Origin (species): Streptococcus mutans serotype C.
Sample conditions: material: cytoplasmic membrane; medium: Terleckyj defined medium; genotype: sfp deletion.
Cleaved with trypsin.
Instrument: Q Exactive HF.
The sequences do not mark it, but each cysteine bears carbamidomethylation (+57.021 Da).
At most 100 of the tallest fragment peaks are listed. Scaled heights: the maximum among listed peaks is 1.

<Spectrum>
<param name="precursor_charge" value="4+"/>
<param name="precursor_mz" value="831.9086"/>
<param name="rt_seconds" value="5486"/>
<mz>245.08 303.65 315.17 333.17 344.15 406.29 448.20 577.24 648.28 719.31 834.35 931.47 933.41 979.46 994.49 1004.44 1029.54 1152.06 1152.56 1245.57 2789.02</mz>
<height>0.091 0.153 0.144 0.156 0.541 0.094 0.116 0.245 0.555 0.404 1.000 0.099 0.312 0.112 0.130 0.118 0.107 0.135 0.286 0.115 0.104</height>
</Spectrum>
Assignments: y(3) +EGK (333.17); y(4) +D (448.20); y(5) +E (577.24); y(6) +A (648.28); y(7) +A (719.31); y(8) +D (834.35); y(9) +V (933.41); y(10) +A (1004.44); y(27)^3 (994.49); b(3) +VDE (344.15); y(3)-H2O (315.17); b(20)-H2O^2 (1152.06); b(20)-NH3^2 (1152.56); internal DE (245.08)
Plausible peptides:
1) VDEVFLQVKPSLVYHCAAYTAVDAAEDEGK	0.90
PTMs: only the fixed ones
Formula: C148H226N36O49S
Precursor mass error: +1.0 ppm
Bond coverage: 9 of 29
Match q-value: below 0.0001
Precursor neutral mass: 3323.605 Da
Residues the ladder does not order: V1-E3, V4-T20, E28-K30